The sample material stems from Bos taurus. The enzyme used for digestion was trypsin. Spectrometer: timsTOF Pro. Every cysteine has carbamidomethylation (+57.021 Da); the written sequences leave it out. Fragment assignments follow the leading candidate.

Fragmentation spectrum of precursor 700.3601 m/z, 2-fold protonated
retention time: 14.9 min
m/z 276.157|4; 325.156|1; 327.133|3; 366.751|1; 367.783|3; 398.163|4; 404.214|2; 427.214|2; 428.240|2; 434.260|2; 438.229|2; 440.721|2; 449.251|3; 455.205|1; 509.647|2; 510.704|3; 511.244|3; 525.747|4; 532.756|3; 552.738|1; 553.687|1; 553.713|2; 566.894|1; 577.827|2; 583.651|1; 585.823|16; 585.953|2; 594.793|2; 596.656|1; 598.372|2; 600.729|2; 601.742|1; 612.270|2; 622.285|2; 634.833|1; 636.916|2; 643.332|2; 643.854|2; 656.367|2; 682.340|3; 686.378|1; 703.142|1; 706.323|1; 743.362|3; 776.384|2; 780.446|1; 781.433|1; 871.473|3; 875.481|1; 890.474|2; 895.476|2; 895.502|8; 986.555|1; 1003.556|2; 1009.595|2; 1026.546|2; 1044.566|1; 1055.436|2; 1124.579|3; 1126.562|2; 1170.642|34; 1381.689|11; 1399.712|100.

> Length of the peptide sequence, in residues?
It contains 13 residues.

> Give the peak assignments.
276.16,y2 +EK
404.21,y3 +Q
776.38,y6 +RES
1170.64,y10
585.82,y10^2
643.33,y11^2 +D
327.13,b4
398.16,b5 +A
511.24,b6 +L
780.45,b8 +IR
1124.58,b11 +ESQ
871.47,y7-H2O
634.83,y11-NH3^2
1399.71,p

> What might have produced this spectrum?
GGDPALIRESQEK
Estimated probability: 99%
Alternatives: n/a

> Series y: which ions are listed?
y2, y3, y6, y10 and y11.

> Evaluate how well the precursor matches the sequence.
The calculated m/z is 700.3624, so the error is -3.3 ppm.

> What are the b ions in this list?
b4, b5, b6, b8 and b11.

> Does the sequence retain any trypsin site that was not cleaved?
Missed cleavages: 1; C-terminal to R8.